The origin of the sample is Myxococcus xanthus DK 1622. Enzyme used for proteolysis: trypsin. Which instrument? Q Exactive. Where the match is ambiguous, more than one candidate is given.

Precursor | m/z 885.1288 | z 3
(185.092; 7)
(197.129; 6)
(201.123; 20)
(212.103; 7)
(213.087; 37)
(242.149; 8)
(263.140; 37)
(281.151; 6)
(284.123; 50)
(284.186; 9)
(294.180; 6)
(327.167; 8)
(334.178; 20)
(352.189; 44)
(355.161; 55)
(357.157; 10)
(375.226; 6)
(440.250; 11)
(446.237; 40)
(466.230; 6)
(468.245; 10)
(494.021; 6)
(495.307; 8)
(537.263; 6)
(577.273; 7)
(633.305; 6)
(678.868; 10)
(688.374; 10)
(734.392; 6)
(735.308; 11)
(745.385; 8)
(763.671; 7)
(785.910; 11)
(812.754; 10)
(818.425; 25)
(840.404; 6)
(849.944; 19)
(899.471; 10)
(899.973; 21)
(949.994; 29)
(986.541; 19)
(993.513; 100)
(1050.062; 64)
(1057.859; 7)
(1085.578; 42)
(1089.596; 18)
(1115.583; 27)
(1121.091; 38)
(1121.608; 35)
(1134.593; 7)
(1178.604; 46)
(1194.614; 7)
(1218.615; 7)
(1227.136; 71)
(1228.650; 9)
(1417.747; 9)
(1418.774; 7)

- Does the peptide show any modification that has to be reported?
  Negative.

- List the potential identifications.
  SLPDAALSTVQVDRVEQVLADGVDR (99%)

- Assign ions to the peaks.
  y18^2	993.513
y23^2	1227.136
y19^2	1050.062
internal PDAA	355.161
internal PDA	284.123
y22^2	1178.604
y20^2	1085.578
y4	446.237
y21^2	1121.091
internal PD	213.087
y17^2	949.994
y23^3	818.425
y16^2 13C	899.973
b2	201.123
y15^2	849.944
y14^2	785.910
y12^2	678.868
internal PDAAL	468.245
y16^2	899.471
y7	745.385
y23-NH3^2	1218.615
internal PD-CO	185.092
b5-H2O	466.230
b6-H2O	537.263